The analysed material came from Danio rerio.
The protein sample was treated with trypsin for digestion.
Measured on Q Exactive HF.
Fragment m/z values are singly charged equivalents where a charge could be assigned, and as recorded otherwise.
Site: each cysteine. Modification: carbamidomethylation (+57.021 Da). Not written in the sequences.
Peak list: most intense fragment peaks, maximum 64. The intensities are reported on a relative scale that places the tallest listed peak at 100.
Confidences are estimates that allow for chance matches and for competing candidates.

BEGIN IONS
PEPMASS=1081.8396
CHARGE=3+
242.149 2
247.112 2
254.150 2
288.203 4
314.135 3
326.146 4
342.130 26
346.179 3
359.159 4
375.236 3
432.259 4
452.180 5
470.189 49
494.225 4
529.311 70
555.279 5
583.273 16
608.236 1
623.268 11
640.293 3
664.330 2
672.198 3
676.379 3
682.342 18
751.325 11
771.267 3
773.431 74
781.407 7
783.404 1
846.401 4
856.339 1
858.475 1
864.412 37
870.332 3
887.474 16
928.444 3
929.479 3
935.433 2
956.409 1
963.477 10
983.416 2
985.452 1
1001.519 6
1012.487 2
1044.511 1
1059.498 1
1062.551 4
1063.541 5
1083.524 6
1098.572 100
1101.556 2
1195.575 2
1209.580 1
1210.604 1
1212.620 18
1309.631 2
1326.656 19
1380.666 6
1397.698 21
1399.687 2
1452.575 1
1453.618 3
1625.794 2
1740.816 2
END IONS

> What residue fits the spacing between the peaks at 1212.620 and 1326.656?
The residue mass of asparagine (N) is 114.043, which matches the gap of 114.036.

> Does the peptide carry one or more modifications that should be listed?
Yes, modified as follows: cyclisation to pyroglutamate on the N-terminus and oxidation on M11.

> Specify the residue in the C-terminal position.
It is arginine (R).

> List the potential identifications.
(-17.03)-QGIPDEQIVVM(+15.99)MYDDIANNPNNPFPGSIR
Confidence: 85%
Other candidates: (-17.03)-QGIPDEQIVVMM(+15.99)YDDIANNPNNPFPGSIR (prob. 10%)
Too few site-determining ions to place the modification firmly.

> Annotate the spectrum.
int(QI) = 242.149, int(VM(+15.99)) = 247.112, a3 = 254.150, y2 = 288.203, int(NNP) = 326.146, int(PDE) = 342.130, int(VVM(+15.99)) = 346.179, y3 = 375.236, y4 = 432.259, int(PDEQ) = 470.189, b5 = 494.225, y5 = 529.311, int(PDEQI) = 583.273, b6 = 623.268, y6 = 676.379, int(PDEQIV) = 682.342, b7 = 751.325, y7 = 773.431, b8-H2O = 846.401, b8 = 864.412, y8 = 887.474, b9 = 963.477, y9 = 1001.519, b10 = 1062.551, y10 = 1098.572, y11-NH3 = 1195.575, b11 = 1209.580, y11 = 1212.620, y12-NH3 = 1309.631, y12 = 1326.656, y13-NH3 = 1380.666, y13 = 1397.698, y15 = 1625.794, y16 = 1740.816

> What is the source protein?
Legumain-like isoform X1 (LOC103911956, A0A8M6Z9F7), residues 51 to 79 (not unique: other genes encoding it, 4).

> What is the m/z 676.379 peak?
Ion y6 is the peak at m/z 676.379: the last 6 residues (FPGSIR), charge 1+.

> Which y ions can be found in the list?
y2, y3, y4, y5, y6, y7, y8, y9, y10, y11, y12, y13, y15 and y16.

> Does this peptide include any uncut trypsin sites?
Missed sites: 0.